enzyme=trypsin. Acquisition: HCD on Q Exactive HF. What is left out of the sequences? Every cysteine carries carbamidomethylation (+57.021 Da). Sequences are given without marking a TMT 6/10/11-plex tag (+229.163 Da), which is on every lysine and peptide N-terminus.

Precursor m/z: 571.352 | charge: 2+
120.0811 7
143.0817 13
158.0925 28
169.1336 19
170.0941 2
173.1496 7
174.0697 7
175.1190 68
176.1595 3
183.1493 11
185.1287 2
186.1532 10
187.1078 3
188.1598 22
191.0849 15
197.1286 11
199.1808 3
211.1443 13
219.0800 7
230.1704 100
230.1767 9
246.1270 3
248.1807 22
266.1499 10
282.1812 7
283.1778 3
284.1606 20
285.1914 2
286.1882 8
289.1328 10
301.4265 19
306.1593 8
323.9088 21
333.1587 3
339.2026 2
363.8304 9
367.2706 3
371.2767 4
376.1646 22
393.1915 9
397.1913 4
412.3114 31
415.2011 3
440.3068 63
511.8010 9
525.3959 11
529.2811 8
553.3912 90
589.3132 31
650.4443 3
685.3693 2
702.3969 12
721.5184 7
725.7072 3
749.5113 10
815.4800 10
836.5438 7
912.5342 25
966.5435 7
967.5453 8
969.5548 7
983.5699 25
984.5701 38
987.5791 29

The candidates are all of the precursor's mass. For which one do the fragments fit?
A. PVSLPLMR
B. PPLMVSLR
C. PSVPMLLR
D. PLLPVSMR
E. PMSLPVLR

Candidate D. Matched ions (b and y): 4 for A, 2 for B, 2 for C, 11 for D and 2 for E.

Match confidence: 0.99
Ion assignments: intact tag = 230.17, b3 = 553.39, y1 = 175.12, b2 = 440.31, y5 = 589.31, a2 = 412.31, y1-NH3 = 158.09, y3-NH3 = 376.16, internal PVS = 284.16, internal PV-CO = 169.13, internal SM-CO = 191.08, internal LP = 211.14, y6 = 702.40, internal LP-CO = 183.15, internal PV = 197.13, a3 = 525.40, b5 = 749.51, y7 = 815.48, y2-NH3 = 289.13, internal PVS-H2O = 266.15, y3 = 393.19, y2 = 306.16, a5 = 721.52, internal SM = 219.08, b6 = 836.54, internal PVSM = 415.20, b4 = 650.44, internal VS = 187.11, y6-NH3 = 685.37